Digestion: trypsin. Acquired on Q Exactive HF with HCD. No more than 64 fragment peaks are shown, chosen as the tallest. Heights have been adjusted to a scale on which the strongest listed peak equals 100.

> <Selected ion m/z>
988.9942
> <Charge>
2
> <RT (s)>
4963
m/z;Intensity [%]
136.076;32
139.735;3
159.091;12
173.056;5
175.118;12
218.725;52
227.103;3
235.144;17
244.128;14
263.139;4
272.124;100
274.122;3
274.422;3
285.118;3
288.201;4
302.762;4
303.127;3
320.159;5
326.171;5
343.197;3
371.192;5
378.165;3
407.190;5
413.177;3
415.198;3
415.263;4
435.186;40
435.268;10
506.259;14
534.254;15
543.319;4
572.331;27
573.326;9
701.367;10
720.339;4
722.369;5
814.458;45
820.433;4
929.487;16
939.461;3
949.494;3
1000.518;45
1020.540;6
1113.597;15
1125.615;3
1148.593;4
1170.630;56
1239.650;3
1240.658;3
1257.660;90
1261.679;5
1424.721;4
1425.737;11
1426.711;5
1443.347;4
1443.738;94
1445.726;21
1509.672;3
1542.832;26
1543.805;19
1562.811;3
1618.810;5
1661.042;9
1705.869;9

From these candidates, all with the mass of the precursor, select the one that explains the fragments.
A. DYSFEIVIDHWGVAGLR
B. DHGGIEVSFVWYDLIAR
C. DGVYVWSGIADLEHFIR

C
Matching b and y ions: 2 for A, 1 for B and 20 for C.

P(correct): 0.99
Peak labels: imm. Y (136.076); imm. W (159.091); b2 (173.056); y1 (175.118); int(VY-28) (235.144); a3 (244.128); int(VY) (263.139); b3 (272.124); y2 (288.201); int(GVY) (320.159); a4 (407.190); b4 (435.186); y3 (435.268); a5 (506.259); b5 (534.254); y4 (572.331); y5 (701.367); b6 (720.339); y12^2+ (722.369); y6 (814.458); y7 (929.487); y8 (1000.518); y9 (1113.597); y10 (1170.630); y11-18 (1239.650); y11-18 isotope (1240.658); y11 (1257.660); y12-18 (1425.737); y12-17 (1426.711); y12 (1443.738); y13 (1542.832); y14 (1705.869)